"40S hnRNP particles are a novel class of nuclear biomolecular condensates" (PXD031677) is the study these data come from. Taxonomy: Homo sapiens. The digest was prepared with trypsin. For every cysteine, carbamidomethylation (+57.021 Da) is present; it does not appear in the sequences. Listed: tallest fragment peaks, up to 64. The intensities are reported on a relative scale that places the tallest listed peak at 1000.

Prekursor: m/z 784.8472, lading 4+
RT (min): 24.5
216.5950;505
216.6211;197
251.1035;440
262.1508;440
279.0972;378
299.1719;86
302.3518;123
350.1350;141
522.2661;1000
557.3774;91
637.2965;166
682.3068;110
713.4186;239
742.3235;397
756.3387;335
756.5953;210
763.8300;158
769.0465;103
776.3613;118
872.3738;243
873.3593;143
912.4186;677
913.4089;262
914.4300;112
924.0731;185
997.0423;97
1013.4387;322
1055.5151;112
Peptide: DYAPPPRDYTYRDYGHSSSRDDYPSR
Confidence: very likely
Not ruled out: -
Mods: none
Bond coverage: 8 of 25
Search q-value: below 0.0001
Neutral mass: 3135.360 Da
Residues the ladder does not order: D1-Y2, P4-D8, Y9-D13, G15-D21, Y23-P24, S25-R26
Ions assigned:
251.1035 → a2+
262.1508 → y2+
279.0972 → b2+
350.1350 → b3+
522.2661 → y4+
637.2965 → y5+
682.3068 → y12++
742.3235 → y18+++
763.8300 → y13++
872.3738 → b22+++
912.4186 → b8+